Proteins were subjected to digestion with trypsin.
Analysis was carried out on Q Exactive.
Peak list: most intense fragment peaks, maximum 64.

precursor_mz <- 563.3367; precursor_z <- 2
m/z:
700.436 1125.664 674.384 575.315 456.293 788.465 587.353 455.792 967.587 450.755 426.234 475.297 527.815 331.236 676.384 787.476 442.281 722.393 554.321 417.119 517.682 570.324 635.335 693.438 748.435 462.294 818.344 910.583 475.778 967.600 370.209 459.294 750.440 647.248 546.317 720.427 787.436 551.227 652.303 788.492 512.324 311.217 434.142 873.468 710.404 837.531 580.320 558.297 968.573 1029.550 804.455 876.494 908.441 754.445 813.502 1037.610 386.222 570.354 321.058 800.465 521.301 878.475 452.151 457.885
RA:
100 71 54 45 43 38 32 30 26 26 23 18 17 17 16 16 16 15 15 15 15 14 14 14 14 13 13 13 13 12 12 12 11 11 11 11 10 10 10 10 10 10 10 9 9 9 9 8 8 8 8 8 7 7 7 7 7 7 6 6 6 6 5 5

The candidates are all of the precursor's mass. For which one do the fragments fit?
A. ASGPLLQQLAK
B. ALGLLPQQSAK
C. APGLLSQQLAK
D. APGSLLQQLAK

Chosen: A (ASGPLLQQLAK).

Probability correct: 99%
Peaks accounted for: y3 at 331.236, int. LQQ at 370.209, b5 at 426.234, y8++ at 455.792, y4 at 459.294, b6-H2O at 521.301, y10++ at 527.815, prec-H2O++ at 554.321, y5-NH3 at 570.324, y5 at 587.353, y6 at 700.436, y8 at 910.583, y9 at 967.600, y10-NH3 at 1037.610, prec at 1125.664